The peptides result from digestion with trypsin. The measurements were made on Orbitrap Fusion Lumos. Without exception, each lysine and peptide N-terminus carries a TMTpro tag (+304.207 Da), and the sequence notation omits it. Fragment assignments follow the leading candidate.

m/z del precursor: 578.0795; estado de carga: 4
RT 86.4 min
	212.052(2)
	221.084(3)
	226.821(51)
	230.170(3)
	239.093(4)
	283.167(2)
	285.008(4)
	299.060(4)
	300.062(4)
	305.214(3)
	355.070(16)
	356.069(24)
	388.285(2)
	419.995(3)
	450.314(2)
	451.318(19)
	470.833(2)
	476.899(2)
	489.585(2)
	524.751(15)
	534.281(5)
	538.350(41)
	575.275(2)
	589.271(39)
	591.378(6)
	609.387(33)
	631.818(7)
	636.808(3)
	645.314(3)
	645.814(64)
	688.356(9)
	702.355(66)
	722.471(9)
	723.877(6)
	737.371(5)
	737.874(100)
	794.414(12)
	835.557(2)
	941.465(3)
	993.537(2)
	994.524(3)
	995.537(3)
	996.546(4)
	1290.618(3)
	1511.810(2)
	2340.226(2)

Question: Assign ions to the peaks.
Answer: {"737.874": "b11++", "702.355": "b10++", "645.814": "b9++", "538.350": "y2", "589.271": "b8++", "609.387": "y3", "451.318": "y1", "524.751": "b7++", "794.414": "b12++", "722.471": "y4", "591.378": "y3-H2O", "534.281": "b2", "636.808": "b9-H2O++", "1290.618": "b9", "305.214": "intact tag", "835.557": "y5"}

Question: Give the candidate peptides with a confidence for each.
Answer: NDGRDADELLAILASK, probability 99%

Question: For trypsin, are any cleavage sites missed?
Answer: 1 found, after R4.